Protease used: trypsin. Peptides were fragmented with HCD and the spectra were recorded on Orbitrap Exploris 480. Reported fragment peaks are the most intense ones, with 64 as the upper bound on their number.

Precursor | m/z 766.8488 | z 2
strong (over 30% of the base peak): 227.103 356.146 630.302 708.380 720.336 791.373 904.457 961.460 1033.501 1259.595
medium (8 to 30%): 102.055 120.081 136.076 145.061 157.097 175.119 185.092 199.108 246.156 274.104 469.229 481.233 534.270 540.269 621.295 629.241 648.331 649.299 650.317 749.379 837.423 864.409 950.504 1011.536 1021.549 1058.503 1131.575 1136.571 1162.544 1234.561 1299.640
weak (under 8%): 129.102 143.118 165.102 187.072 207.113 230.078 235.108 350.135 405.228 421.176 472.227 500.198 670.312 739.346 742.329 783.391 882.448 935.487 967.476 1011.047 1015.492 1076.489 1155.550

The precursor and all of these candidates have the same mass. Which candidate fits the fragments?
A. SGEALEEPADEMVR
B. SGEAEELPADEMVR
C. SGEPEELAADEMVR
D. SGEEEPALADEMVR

C: SGEPEELAADEMVR. In terms of matched b and y ions, the counts are 9 for A, 9 for B, 16 for C and 11 for D.

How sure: firm, 99%
Peak assignments: 630.302 y11^2; 791.373 y7; 904.457 y8; 1033.501 y9; 720.336 y6; 1259.595 y11; 356.146 int. EPE; 227.103 int. EP; 1162.544 y10; 649.299 y5; 534.270 y4; 469.229 int. PEEL; 102.055 imm E; 175.119 y1; 199.108 int. EP-CO; 621.295 y11-H2O^2; 145.061 b2; 540.269 int. PEELA; 274.104 b3; 629.241 b6; 405.228 y3; 1015.492 y9-H2O; 742.329 b7; 500.198 b5; 187.072 int. GE